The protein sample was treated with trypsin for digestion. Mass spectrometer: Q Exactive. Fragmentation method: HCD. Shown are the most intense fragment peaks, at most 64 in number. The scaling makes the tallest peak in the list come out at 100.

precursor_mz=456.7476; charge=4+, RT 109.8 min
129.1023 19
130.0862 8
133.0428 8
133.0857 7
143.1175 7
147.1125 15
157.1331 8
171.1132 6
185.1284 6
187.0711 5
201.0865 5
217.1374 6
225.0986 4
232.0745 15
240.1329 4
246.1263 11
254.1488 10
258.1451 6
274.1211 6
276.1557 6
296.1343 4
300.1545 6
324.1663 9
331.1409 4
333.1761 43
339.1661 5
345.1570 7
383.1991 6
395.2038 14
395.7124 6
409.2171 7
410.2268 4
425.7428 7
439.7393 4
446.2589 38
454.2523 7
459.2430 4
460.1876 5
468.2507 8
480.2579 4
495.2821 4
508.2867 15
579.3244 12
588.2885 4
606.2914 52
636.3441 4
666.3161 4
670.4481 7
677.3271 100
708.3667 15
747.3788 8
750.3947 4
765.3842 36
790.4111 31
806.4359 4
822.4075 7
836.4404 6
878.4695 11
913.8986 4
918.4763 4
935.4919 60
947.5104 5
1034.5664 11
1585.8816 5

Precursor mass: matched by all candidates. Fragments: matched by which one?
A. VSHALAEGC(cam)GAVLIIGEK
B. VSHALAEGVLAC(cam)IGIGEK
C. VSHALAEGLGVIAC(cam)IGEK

C fits best.

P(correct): 0.99
Identified fragments:
m/z 129.1023: y1-H2O
m/z 130.0862: y1-NH3
m/z 133.0428: immonium C(cam)
m/z 143.1175: internal-GL-CO
m/z 147.1125: y1
m/z 157.1331: internal-AL-CO
m/z 171.1132: internal-GL
m/z 185.1284: internal-AL
m/z 187.0711: internal-EG
m/z 201.0865: internal-AE
m/z 225.0986: internal-SH
m/z 232.0745: internal-AC(cam)
m/z 246.1263: internal-C(cam)I-CO
m/z 258.1451: y2-H2O
m/z 274.1211: internal-C(cam)I
m/z 276.1557: y2
m/z 296.1343: internal-SHA
m/z 300.1545: internal-EGL
m/z 324.1663: b3
m/z 331.1409: internal-C(cam)IG
m/z 333.1761: y3
m/z 339.1661: y6++
m/z 345.1570: internal-IAC(cam)
m/z 383.1991: b8++
m/z 395.2038: b4
m/z 395.7124: y7++
m/z 409.2171: internal-SHAL
m/z 439.7393: b9++
m/z 446.2589: y4
m/z 459.2430: b10-H2O++
m/z 460.1876: internal-C(cam)IGE
m/z 468.2507: b10++
m/z 508.2867: b5
m/z 579.3244: b6
m/z 606.2914: y5
m/z 677.3271: y6
m/z 708.3667: b7
m/z 747.3788: b8-H2O
m/z 765.3842: b8
m/z 790.4111: y7
m/z 878.4695: b9
m/z 935.4919: b10
m/z 1034.5664: b11